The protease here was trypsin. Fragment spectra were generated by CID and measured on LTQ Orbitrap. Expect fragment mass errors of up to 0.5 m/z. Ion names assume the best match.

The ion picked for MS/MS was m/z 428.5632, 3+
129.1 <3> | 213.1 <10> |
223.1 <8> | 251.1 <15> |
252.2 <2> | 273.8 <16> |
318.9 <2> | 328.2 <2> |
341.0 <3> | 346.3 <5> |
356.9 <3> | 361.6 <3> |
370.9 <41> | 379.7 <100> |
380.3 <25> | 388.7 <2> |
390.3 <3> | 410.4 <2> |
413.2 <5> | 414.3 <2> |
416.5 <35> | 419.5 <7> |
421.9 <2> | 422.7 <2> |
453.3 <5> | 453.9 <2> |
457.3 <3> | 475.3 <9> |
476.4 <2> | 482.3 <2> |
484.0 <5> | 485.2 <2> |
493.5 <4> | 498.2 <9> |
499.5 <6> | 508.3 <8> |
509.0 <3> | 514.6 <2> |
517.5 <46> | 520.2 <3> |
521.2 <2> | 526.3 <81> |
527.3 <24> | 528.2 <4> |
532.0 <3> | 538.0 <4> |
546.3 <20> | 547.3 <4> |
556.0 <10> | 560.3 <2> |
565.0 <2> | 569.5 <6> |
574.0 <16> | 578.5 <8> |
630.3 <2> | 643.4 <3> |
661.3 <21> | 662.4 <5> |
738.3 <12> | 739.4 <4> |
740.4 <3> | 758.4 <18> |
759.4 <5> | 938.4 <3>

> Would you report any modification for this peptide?
No, none to report.

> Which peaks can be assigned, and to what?
  379.7 y7(2+)
  526.3 b5
  517.5 y10(2+)
  370.9 y7-H2O(2+)
  527.3 b5 13C
  661.3 y6
  546.3 y5
  758.4 y7
  574.0 y11(2+)
  273.8 y5(2+)
  251.1 b2
  738.3 b7
  498.2 a5
  475.3 y4
  508.3 b5-H2O or y10-H2O(2+)
  223.1 a2
  759.4 y7 13C
  453.3 y8(2+)
  662.4 y6 13C
  346.3 y3
  547.3 y5 13C
  739.4 b7 13C
  457.3 y4-H2O
  129.1 y1-H2O
  938.4 b9
  476.4 y4 13C
  328.2 y3-H2O

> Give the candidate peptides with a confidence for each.
HIGAFPDAEKAK
P(correct): 0.99

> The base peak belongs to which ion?
Peak at m/z 379.7, assigned y7(2+): the last 7 residues (PDAEKAK), charge 2+.

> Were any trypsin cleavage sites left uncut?
1, after K10.

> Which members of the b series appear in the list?
b2, b5, b7 and b9.